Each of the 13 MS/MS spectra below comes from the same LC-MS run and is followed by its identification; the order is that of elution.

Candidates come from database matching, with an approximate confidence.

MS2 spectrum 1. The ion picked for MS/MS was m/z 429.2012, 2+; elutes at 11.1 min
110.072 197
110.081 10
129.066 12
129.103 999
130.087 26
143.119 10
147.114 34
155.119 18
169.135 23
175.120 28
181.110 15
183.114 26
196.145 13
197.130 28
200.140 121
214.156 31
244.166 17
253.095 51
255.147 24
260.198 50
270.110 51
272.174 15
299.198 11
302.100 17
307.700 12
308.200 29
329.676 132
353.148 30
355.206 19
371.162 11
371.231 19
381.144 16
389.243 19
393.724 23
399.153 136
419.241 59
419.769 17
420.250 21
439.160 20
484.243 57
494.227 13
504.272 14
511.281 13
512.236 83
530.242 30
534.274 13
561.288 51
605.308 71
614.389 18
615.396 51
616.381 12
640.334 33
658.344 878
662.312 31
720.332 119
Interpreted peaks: 110.072 = imm H, 175.120 = y1, 253.095 = b2, 255.147 = y2-NH3, 272.174 = y2, 419.241 = y3, 439.160 = b4, 534.274 = y4, 605.308 = y5, 720.332 = y6
Best hit: HDADFPR - near certain, 99%

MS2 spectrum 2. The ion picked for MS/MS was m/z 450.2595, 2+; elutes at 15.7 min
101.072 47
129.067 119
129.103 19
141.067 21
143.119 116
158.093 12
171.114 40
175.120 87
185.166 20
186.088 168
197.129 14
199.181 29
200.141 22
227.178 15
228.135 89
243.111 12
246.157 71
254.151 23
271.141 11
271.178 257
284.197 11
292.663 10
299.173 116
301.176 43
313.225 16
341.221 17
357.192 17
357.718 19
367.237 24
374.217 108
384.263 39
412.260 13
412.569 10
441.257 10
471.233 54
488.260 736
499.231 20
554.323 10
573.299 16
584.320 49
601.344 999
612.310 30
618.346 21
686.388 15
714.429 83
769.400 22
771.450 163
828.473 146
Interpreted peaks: 101.072 = a2, 129.067 = b2, 143.119 = internal GL-CO, 158.093 = a3, 171.114 = internal GL, 175.120 = y1, 186.088 = b3, 199.181 = internal LL-CO, 200.141 = internal LN-CO, 227.178 = internal LL, 228.135 = internal LN, 243.111 = internal NQ, 246.157 = y2, 271.178 = a4, 284.197 = internal GLL, 292.663 = y5-NH3(2+), 299.173 = b4, 301.176 = y5(2+), 341.221 = internal LLN, 357.192 = y3-NH3, 357.718 = y6(2+), 374.217 = y3, 384.263 = a5, 412.260 = b5, 441.257 = precursor-H2O(2+), 471.233 = y4-NH3, 488.260 = y4, 584.320 = y5-NH3, 601.344 = y5, 714.429 = y6, 771.450 = y7, 828.473 = y8
Best hit: AGGLLNQAR - near certain, 99%

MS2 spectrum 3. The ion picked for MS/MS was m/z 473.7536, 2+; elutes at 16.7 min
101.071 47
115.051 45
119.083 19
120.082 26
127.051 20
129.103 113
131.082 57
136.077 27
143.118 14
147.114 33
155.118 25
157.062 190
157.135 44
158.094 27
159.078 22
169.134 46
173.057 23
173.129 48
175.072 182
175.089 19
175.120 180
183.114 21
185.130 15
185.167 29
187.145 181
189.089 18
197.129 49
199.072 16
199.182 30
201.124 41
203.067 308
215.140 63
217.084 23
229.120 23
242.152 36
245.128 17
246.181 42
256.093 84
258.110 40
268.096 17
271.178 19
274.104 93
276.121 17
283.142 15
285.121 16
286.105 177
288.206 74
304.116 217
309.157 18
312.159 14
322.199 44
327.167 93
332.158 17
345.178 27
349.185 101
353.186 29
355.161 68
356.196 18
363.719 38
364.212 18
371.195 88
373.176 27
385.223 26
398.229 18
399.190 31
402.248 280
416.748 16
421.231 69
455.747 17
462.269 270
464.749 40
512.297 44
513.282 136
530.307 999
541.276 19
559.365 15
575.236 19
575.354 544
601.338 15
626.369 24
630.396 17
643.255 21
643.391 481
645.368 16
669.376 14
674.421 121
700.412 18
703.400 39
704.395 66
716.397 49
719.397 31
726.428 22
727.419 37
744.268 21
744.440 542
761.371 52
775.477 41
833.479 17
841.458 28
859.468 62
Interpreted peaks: 101.071 = imm Q, 158.094 = y1-NH3, 175.072 = a2, 175.120 = y1, 187.145 = internal TL-CO, 189.089 = internal DT-CO, 197.129 = internal TL-H2O, 199.072 = internal DT-H2O, 203.067 = b2, 215.140 = internal TL, 217.084 = internal DT, 242.152 = internal LQ, 271.178 = y2-NH3, 276.121 = a3, 286.105 = b3-H2O, 288.206 = y2, 304.116 = b3, 322.199 = y5(2+), 356.196 = internal LQN, 363.719 = y6-H2O(2+), 364.212 = y6-NH3(2+), 385.223 = y3-NH3, 399.190 = b4-H2O, 402.248 = y3, 421.231 = y7-H2O(2+), 464.749 = precursor-H2O(2+), 512.297 = y4-H2O, 513.282 = y4-NH3, 530.307 = y4, 626.369 = y5-NH3, 643.391 = y5, 726.428 = y6-H2O, 727.419 = y6-NH3, 744.440 = y6, 841.458 = y7-H2O, 859.468 = y7
Best hit: SDTLQNLR - near certain, 99%
Likely also present: GDTVILSSR/2 at m/z 474.27, with 173.057 = b2, 274.104 = b3, 349.185 = y3, 373.176 = b4, 462.269 = y4, 575.354 = y5, 674.421 = y6

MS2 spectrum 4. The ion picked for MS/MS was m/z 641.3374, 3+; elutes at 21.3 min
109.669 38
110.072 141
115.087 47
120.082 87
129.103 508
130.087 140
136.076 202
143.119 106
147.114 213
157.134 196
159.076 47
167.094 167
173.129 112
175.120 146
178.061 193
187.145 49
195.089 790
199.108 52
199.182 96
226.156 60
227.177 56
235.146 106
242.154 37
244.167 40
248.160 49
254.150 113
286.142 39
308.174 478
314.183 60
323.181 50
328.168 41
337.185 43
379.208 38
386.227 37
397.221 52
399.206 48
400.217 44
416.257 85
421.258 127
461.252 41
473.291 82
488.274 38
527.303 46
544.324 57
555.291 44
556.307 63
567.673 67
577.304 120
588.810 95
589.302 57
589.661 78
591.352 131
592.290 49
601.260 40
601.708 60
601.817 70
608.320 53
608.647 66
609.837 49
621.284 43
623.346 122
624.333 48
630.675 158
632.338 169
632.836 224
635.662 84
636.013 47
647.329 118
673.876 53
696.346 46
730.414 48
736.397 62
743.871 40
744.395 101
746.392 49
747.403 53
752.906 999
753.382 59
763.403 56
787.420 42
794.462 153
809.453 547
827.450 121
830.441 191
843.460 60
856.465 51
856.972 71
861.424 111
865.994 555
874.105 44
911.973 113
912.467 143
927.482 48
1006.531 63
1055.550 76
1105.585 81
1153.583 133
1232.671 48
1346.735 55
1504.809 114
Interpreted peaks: 136.076 = imm Y, 175.120 = y1, 235.146 = a2, 461.252 = y4, 588.810 = b11(2+), 608.320 = y16(3+), 635.662 = precursor-NH3(3+), 647.329 = y5, 746.392 = y6, 787.420 = b7-H2O, 830.441 = y15(2+), 861.424 = y7, 911.973 = y16(2+), 912.467 = y16(2+) iso1
Best hit: VYSGRLEAGKDVWNATR - very likely, 90%

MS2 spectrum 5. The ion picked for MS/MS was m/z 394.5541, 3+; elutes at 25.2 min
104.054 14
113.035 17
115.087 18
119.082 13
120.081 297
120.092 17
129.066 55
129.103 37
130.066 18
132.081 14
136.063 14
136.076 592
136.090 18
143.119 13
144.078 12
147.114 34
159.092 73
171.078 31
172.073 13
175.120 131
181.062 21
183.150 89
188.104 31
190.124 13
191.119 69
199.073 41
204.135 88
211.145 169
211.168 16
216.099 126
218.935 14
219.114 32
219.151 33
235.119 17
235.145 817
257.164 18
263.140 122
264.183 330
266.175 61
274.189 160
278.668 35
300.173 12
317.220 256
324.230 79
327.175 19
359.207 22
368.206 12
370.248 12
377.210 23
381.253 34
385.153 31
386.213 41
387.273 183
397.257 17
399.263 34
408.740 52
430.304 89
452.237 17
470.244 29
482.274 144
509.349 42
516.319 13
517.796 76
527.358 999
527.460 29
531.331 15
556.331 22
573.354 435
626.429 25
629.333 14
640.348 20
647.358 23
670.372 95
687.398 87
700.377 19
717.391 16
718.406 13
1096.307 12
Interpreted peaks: 120.081 = imm F, 175.120 = y1, 191.119 = a2, 219.114 = b2, 257.164 = y4-H2O(2+), 266.175 = y4(2+), 359.207 = y6(2+), 408.740 = y7(2+), 482.274 = y8(2+), 517.796 = y9(2+), 531.331 = y4, 629.333 = y5-NH3, 700.377 = y6-NH3, 717.391 = y6
Best hit: FAFVADSIRR - very likely, 90%
Likely also present: YVPLLGK/2 at m/z 395.25, with 147.114 = y1, 204.135 = y2, 263.140 = b2, 317.220 = y3, 430.304 = y4, 527.358 = y5, 626.429 = y6

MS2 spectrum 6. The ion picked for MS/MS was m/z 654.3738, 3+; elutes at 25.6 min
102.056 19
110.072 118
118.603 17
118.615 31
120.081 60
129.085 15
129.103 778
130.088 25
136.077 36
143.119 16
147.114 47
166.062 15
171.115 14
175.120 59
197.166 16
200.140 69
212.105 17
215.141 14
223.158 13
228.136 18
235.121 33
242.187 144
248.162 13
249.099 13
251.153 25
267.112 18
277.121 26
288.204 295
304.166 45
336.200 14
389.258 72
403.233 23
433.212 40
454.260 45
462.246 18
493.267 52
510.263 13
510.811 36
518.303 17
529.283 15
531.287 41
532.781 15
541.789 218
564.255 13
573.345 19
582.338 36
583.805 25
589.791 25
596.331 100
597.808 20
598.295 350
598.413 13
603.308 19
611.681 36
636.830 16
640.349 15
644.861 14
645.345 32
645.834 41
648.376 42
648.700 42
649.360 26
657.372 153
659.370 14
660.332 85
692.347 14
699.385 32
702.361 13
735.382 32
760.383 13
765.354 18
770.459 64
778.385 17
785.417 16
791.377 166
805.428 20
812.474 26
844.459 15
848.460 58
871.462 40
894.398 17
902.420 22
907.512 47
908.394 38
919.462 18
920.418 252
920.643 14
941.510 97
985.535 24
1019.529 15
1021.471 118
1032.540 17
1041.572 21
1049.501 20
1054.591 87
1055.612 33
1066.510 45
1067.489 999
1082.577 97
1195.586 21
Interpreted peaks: 102.056 = imm E, 110.072 = imm H, 129.103 = y1-H2O, 130.088 = y1-NH3, 147.114 = y1, 454.260 = y7(2+), 462.246 = b9-H2O(2+), 510.811 = y8(2+), 596.331 = b11(2+), 640.349 = y5-NH3, 648.376 = precursor-H2O(3+), 648.700 = precursor-NH3(3+), 657.372 = y5, 699.385 = b7, 770.459 = y6, 812.474 = b8, 907.512 = y7, 941.510 = b9, 1054.591 = b10
Best hit: ASLRDGVLELHLPRQEK - very likely, 90%

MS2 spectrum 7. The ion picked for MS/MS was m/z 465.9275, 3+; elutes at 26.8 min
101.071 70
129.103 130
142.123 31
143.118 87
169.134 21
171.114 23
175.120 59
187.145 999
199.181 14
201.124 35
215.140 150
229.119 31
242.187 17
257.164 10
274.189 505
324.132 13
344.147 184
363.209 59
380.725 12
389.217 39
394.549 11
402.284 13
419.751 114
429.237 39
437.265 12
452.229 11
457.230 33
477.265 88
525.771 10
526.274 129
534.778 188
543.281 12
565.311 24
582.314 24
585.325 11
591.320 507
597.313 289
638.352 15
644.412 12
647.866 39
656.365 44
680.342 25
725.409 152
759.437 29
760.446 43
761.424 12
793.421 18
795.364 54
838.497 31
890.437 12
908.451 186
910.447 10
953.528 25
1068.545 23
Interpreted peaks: 175.120 = y1, 187.145 = a2, 201.124 = internal LD-CO, 215.140 = b2, 229.119 = internal LD, 242.187 = internal LK, 257.164 = y2-NH3, 274.189 = y2, 324.132 = internal AHD, 344.147 = internal LDD, 363.209 = y6(2+), 389.217 = y3, 394.549 = y10(3+), 419.751 = y7(2+), 452.229 = internal KAHD, 457.230 = internal ILDD, 477.265 = y8(2+), 525.771 = y9-H2O(2+), 526.274 = y4, 534.778 = y9(2+), 582.314 = y10-H2O(2+), 591.320 = y10(2+), 597.313 = y5, 647.866 = y11(2+), 725.409 = y6, 838.497 = y7, 953.528 = y8, 1068.545 = y9
Best hit: TILDDLKAHDVR - near certain, 99%

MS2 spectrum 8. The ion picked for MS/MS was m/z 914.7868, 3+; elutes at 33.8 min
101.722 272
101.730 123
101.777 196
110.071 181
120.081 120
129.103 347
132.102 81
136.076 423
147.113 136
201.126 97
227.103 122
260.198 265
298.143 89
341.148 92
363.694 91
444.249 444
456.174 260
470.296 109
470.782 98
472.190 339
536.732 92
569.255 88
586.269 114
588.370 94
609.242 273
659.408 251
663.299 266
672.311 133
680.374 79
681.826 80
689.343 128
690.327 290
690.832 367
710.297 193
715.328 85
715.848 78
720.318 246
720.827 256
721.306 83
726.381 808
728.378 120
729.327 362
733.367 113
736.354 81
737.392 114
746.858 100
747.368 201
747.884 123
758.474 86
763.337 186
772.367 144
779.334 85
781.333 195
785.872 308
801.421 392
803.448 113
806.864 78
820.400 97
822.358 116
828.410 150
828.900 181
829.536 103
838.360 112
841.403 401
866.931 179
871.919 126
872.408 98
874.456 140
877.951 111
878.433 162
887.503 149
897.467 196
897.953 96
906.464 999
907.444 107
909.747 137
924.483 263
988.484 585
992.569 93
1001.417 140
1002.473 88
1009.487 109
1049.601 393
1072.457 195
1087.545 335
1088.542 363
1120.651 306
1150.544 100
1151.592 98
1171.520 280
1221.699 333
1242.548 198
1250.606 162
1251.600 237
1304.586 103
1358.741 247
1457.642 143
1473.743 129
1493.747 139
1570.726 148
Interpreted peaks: 120.081 = imm F, 129.103 = y1-H2O, 136.076 = imm Y, 147.113 = y1, 298.143 = internal PAE, 341.148 = internal PEN, 363.694 = y7(2+), 444.249 = y4, 456.174 = internal DPEN, 569.255 = internal PENDL, 681.826 = b11-NH3(2+), 690.327 = b11(2+), 690.832 = b11(2+) iso1, 726.381 = y7, 746.858 = b12(2+), 828.410 = b13(2+), 841.403 = y8, 877.951 = b14(2+), 906.464 = b7-H2O, 907.444 = b7-NH3, 924.483 = b7, 988.484 = y9, 1087.545 = y10, 1088.542 = y10 iso1, 1250.606 = y11, 1251.600 = y11 iso1
Best hit: KFKIEYDPENDLYVFDPANPAEK - very likely, 90%

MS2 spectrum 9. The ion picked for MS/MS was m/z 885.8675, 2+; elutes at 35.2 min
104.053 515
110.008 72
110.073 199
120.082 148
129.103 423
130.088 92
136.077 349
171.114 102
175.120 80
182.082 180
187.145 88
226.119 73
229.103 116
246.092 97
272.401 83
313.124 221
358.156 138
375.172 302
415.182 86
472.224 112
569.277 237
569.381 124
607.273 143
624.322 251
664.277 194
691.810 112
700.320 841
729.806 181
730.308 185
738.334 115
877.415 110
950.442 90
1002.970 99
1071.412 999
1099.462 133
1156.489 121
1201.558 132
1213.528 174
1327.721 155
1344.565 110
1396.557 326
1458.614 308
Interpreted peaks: 104.053 = imm M, 136.077 = imm Y, 182.082 = y1, 226.119 = b2-H2O, 229.103 = internal MP, 246.092 = internal GGM, 313.124 = y2, 375.172 = b3, 472.224 = b4, 569.277 = b5, 607.273 = b13(2+), 664.277 = b14-NH3(2+), 700.320 = b6, 729.806 = b16(2+), 730.308 = b16(2+) iso1, 950.442 = b10-H2O, 1071.412 = y12, 1099.462 = b11, 1156.489 = b12, 1213.528 = b13, 1344.565 = b14, 1396.557 = y15, 1458.614 = b16
Best hit: KDMPPMPGGGMGGMGGMY - near certain, 99%

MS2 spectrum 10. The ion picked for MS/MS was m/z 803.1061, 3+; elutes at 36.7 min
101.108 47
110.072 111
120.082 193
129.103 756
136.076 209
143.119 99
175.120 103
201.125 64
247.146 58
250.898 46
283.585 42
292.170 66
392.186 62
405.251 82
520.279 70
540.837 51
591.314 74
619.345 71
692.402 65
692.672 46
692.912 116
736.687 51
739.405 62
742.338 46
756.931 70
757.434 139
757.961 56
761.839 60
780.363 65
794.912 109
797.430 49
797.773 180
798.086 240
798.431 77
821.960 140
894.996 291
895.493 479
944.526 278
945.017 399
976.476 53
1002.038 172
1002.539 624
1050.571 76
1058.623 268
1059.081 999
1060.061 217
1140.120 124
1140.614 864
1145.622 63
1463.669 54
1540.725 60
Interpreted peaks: 101.108 = a1, 120.082 = imm F, 136.076 = imm Y, 175.120 = y1, 292.170 = b2, 392.186 = internal YLD, 405.251 = b3, 520.279 = b4, 619.345 = b5, 692.402 = y13(2+), 756.931 = y14(2+), 797.430 = precursor-NH3(3+), 821.960 = b14-NH3(2+), 894.996 = y16(2+), 895.493 = y16(2+) iso1, 944.526 = y9, 1002.038 = y18(2+), 1140.120 = y20(2+)
Best hit: KYLDVFEEVLARPVSQSTAVR - very likely, 90%

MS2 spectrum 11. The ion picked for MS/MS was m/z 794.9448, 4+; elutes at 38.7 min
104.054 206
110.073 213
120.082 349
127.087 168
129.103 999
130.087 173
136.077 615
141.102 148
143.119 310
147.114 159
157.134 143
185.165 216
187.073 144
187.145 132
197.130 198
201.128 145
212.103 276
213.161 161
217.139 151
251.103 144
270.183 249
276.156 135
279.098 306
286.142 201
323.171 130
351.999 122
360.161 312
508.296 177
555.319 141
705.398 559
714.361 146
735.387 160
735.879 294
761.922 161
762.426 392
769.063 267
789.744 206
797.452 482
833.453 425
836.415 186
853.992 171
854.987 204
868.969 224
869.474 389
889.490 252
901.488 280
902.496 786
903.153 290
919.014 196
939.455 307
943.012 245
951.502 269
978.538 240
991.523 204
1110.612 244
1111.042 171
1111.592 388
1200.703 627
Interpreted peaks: 104.054 = imm M, 129.103 = y1-H2O, 130.087 = y1-NH3, 147.114 = y1, 217.139 = a2, 276.156 = y2, 360.161 = b3, 508.296 = y14(3+), 705.398 = y13(2+), 735.879 = b13(2+), 761.922 = y14(2+), 797.452 = y15(2+), 853.992 = y16(2+), 1110.612 = y9
Best hit: MLDLPQKTTAELELALGGGKPPRELLEEK - very likely, 90%

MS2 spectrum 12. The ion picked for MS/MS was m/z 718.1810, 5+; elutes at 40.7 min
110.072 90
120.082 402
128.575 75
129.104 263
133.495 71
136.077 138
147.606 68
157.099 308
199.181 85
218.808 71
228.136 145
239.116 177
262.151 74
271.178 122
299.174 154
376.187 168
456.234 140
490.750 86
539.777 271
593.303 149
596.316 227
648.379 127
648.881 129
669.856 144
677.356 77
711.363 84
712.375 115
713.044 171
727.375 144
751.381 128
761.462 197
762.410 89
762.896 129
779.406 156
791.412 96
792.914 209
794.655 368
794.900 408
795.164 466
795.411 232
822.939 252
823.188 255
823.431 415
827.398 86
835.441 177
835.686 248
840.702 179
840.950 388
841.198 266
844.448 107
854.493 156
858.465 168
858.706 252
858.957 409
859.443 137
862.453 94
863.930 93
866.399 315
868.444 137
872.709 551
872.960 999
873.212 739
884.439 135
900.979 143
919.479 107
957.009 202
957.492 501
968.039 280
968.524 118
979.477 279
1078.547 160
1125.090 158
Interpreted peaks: 110.072 = imm H, 120.082 = imm F, 129.104 = a2, 157.099 = b2, 228.136 = b3, 262.151 = y2, 271.178 = a4, 299.174 = b4, 376.187 = y7(2+), 456.234 = y4, 539.777 = y10(2+), 593.303 = y5, 596.316 = y11(2+), 669.856 = y12(2+), 727.375 = y13(2+), 751.381 = y7, 762.896 = y14(2+), 779.406 = b10-H2O, 791.412 = y15(2+), 866.399 = y8, 884.439 = y17(2+), 968.039 = b20(2+), 979.477 = y9, 1078.547 = y10, 1125.090 = b24(2+)
Best hit: VGAAIGVGGDRGERVQALLDAGADFLVLDSAHGHSR - very likely, 90%

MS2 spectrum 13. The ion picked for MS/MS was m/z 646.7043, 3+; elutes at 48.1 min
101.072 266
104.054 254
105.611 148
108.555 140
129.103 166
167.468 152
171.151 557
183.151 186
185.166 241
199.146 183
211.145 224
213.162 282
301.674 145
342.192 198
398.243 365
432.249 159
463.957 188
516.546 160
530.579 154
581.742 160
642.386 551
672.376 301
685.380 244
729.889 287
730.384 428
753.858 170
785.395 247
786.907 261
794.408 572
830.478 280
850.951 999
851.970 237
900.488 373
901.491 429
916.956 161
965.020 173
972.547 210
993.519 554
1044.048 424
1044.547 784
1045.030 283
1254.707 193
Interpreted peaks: 104.054 = imm M, 129.103 = y1-H2O, 185.166 = a2, 213.162 = b2, 432.249 = y4, 642.386 = y6, 685.380 = b6, 830.478 = y8, 901.491 = y9, 972.547 = y10
Best hit: VLMPIMPALAASTPILDGK - very likely, 90%

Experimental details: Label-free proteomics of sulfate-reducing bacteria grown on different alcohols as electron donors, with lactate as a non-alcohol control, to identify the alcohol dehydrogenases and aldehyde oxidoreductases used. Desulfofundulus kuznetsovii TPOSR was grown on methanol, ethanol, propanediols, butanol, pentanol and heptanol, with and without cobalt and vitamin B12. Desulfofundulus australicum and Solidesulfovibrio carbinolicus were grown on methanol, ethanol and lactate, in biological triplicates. Sample details: material: cells; genotype: wild type; treatment: electron donor: methanol; dose: 20 mM; medium: sulfate basal medium with cobalt and vitamin B12; time: mid-exponential phase. Digestion was done with trypsin. How were the spectra acquired? On Orbitrap Exploris 480, using HCD.